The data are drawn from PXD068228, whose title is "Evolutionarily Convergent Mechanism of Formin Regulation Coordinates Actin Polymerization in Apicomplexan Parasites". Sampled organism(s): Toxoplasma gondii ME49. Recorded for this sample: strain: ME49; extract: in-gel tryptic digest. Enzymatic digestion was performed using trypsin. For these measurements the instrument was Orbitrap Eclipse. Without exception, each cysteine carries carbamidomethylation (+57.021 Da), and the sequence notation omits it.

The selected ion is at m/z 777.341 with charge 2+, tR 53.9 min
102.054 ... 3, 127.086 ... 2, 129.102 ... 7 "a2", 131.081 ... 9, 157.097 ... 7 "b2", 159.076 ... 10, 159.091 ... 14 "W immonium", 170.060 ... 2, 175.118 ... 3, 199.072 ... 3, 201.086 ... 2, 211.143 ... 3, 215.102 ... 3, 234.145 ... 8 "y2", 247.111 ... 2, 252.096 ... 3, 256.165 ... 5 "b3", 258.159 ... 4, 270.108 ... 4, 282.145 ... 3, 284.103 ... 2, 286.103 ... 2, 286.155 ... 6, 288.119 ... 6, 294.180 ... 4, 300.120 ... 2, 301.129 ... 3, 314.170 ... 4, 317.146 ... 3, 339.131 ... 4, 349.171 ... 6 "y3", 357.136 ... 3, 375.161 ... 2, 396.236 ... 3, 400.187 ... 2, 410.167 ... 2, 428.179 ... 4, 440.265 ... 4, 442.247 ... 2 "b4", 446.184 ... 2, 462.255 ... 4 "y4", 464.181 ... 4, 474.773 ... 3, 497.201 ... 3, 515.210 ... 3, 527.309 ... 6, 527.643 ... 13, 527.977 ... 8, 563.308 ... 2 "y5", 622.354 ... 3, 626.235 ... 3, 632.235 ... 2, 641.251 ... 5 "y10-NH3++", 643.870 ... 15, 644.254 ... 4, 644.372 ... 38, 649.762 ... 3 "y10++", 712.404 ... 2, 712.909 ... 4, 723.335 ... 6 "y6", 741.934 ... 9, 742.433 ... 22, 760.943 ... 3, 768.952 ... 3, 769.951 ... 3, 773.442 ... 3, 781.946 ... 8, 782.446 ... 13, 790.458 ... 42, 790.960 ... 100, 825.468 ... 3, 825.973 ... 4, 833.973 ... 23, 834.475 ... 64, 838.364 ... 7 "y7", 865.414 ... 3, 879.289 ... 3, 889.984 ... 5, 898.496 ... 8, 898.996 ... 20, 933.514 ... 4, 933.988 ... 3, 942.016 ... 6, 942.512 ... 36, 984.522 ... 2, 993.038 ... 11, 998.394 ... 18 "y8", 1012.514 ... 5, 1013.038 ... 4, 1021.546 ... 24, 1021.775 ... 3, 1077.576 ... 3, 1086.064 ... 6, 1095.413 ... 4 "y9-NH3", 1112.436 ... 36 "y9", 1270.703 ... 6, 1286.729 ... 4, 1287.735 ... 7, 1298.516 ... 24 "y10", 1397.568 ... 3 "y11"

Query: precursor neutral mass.
It comes to 1552.667 Da, via (m/z − 1.00728) × 2.

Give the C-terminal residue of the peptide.
Residue: lysine (K).

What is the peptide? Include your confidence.
GVVWNCDCTLDSK
Match confidence: high

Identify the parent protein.
Eukaryotic translation initiation factor 3 subunit I (TGME49_289830, A0A125YIM1), residues 53 to 65.